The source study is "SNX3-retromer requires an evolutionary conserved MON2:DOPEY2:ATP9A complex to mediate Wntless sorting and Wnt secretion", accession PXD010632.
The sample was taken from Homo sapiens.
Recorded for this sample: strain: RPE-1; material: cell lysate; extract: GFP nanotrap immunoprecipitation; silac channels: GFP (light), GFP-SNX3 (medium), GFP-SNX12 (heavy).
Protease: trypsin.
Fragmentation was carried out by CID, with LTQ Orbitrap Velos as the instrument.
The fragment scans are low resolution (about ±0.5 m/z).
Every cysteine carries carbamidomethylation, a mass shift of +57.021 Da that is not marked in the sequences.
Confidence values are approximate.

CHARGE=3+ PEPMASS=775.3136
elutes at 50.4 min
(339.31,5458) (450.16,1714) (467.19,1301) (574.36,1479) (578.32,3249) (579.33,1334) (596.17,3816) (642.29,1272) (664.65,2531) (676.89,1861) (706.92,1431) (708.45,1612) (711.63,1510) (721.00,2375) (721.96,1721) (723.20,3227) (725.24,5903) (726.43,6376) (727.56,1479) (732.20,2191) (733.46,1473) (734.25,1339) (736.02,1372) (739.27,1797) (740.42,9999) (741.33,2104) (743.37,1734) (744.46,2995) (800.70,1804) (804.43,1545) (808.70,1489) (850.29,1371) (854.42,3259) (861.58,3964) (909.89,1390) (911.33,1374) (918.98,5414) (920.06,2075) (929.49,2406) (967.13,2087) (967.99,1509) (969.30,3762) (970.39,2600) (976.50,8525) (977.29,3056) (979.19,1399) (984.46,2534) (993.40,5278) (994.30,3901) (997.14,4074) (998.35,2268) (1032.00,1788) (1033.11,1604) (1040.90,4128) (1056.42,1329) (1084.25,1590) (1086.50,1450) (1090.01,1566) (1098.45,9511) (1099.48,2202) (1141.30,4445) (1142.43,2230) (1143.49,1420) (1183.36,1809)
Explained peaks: 339.31: y3 +PSK[Label:13C(6)15N(2)]; 467.19: y4 +Q; 596.17: y5 +E; 725.24: y6 +E; 854.42: y7 +E; 969.30: y8 +D; 1084.25: y9 +D; 1141.30: y10 +G; 664.65: y11++ +W; 861.58: y14++ +EK[Label:13C(6)15N(2)]E; 918.98: y15++ +D; 976.50: y16++ +D; 1040.90: y17++ +E; 1098.45: y18++ +D; 732.20: b7; 997.14: b9 +K[Label:13C(6)15N(2)]E; 1183.36: b10 +W; 736.02: b13++ +GDD; 800.70: b14++ +E; 929.49: b16++ +EE; 993.40: b17++ +Q; 450.16: y4-NH3; 850.29: b8-H2O; 979.19: b9-H2O; 984.46: b17-H2O++; 970.39: y8 13C; 1142.43: y10 13C
Peptide candidates: {"GADEDDEK[Label:13C(6)15N(2)]EWGDDEEEQPSK[Label:13C(6)15N(2)]": "99%"}
Chemical formula: C81[13C]12H134N20[15N]4O45; Precursor mass error: -1.3 ppm; Source protein: Spliceosome associated factor 3, U4/U6 recycling protein (SART3, Q15020); Order taken from the database: G1-A2, K8-E9, P18-K20